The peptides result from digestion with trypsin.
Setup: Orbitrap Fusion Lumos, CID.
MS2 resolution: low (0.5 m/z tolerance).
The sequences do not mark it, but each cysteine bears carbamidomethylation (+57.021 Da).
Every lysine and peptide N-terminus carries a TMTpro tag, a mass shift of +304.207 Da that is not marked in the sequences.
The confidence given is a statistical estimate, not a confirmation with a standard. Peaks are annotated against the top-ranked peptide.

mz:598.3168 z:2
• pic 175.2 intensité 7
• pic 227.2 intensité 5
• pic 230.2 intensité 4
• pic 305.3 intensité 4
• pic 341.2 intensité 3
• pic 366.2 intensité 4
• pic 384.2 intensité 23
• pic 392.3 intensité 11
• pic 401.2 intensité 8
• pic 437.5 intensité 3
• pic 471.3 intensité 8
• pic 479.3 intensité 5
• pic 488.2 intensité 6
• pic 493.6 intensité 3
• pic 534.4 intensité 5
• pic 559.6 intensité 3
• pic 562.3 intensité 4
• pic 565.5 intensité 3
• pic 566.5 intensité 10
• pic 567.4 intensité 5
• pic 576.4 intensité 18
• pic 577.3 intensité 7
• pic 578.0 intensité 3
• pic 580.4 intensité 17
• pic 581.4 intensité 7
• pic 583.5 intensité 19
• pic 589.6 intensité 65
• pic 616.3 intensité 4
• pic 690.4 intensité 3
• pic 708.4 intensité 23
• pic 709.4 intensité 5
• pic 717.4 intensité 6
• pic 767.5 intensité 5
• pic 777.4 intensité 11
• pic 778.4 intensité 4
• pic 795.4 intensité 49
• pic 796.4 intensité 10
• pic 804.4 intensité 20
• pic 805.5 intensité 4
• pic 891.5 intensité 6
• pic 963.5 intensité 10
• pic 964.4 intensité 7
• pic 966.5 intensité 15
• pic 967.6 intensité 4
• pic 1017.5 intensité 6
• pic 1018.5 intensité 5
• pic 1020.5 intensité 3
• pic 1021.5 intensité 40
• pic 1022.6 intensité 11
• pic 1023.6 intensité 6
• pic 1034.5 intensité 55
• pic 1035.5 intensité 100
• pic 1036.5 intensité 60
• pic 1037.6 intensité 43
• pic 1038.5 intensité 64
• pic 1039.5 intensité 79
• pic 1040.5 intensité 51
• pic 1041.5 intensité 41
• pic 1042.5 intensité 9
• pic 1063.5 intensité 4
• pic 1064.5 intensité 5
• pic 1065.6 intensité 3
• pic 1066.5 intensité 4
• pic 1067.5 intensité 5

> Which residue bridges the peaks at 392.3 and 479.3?
Gap 87.0: serine (S), residue mass 87.0.

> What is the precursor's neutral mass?
1194.619 Da [(m/z − 1.00728) × 2].

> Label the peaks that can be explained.
175.2 [y1], 401.2 [y3], 488.2 [y4], 616.3 [y5], 717.4 [y6], 804.4 [y7], 392.3 [b1], 479.3 [b2], 580.4 [b3], 708.4 [b4], 795.4 [b5], 1021.5 [b7], 384.2 [y3-NH3], 471.3 [y4-NH3], 562.3 [b3-H2O], 690.4 [b4-H2O], 777.4 [b5-H2O], 767.5 [a5], 589.6 [precursor-H2O^2+], 581.4 [b3 isotope], 709.4 [b4 isotope], 796.4 [b5 isotope], 805.5 [y7 isotope], 1022.6 [b7 isotope]

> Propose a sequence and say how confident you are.
  SSTQSPER, probability 0.99

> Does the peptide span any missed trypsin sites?
No.

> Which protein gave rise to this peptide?
Vacuolar protein sorting 13 homolog C (Vps13c, A0A8I5ZMR7), residues 814 to 821.

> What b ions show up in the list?
b1, b2, b3, b4, b5 and b7.